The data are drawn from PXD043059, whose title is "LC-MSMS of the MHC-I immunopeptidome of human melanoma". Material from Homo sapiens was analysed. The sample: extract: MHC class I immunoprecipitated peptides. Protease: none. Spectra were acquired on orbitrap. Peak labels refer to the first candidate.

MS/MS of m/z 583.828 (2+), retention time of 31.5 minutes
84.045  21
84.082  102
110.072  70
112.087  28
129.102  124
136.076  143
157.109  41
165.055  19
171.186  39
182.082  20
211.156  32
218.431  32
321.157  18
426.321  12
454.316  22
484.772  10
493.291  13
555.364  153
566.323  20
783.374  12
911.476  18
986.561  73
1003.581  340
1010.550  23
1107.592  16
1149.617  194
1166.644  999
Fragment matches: 182.082: y1 +Y, 911.476: y7, 1010.550: y8 +V, 493.291: b8 2+, 321.157: y2-NH3, 1166.644: precursor, 84.082: imm(K-NH3), 112.087: imm(R-NH3), 136.076: imm(Y)
Best match: RVKAWTSRY
Match confidence: 90%
Modified residues: none | Molecular formula: C53H83N17O13 | Calculated mass: 1165.6356 Da | Matched intensity: 53% | Bond coverage: 3 of 8 | Taxon: Homo sapiens | Measured neutral mass: 1165.641 Da | Residues the ladder does not order: K3-R8